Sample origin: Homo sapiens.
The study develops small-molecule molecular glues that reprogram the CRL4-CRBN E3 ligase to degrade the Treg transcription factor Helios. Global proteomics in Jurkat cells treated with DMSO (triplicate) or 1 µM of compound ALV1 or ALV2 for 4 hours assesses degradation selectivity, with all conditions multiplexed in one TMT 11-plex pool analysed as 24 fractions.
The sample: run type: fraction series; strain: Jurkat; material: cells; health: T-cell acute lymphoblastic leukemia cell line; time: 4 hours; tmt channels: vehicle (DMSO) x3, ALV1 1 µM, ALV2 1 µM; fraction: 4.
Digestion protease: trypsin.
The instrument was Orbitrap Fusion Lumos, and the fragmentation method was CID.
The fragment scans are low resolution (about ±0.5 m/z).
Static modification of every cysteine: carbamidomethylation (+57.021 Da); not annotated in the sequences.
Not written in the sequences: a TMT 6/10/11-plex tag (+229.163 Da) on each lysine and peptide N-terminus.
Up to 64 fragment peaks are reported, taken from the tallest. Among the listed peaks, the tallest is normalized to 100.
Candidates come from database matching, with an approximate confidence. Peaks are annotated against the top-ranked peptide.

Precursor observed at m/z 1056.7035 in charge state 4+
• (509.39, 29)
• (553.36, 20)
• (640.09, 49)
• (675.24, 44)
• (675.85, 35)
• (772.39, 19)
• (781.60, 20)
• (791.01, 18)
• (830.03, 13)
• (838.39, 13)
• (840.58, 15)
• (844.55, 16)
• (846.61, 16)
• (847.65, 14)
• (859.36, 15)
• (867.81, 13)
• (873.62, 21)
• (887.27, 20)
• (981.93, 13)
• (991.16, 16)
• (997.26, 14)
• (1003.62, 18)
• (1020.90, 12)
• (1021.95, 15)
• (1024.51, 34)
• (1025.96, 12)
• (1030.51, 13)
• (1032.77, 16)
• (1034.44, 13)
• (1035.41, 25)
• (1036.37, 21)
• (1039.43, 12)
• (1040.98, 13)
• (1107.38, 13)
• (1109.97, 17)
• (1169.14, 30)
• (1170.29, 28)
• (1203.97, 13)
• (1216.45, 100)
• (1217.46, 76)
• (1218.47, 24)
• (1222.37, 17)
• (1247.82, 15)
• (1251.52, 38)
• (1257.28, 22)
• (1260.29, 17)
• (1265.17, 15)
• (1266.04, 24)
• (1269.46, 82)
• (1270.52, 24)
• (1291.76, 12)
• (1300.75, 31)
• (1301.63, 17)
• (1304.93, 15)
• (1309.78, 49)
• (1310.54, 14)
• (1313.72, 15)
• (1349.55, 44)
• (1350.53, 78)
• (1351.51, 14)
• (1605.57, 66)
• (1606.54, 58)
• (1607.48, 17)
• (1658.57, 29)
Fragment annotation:
y7: 859.36
y10 +PPY: 1216.45
y13 +PEY: 1605.57
b2 +YC: 553.36
b8: 1107.38
b9 +D: 1222.37
b11 +GA: 1350.53
b24^2: 1309.78
b20-18^2: 1109.97
b25-18^2: 1349.55
b23-18^2 or a10: 1251.52
y10+i: 1217.46
b11+i: 1351.51
y13+i: 1606.54
Suggested sequence: YCPQ(deam)GTVADGAPSGTGDCPDPGEVPEYPPYYQEEAGY
Confidence in the match: tentative, 45%
Could also be: YCPQGTVADGAPSGTGDCPDPGEVPEYPPYYQEEAGY as its M+1 isotope - speculative, 15%; YCPQGTVADGAPSGTGDCPDPGEVPEYPPYYQ(deam)EEAGY - speculative, 10%; something else - speculative, 30%
Measured neutral mass: 4222.785 Da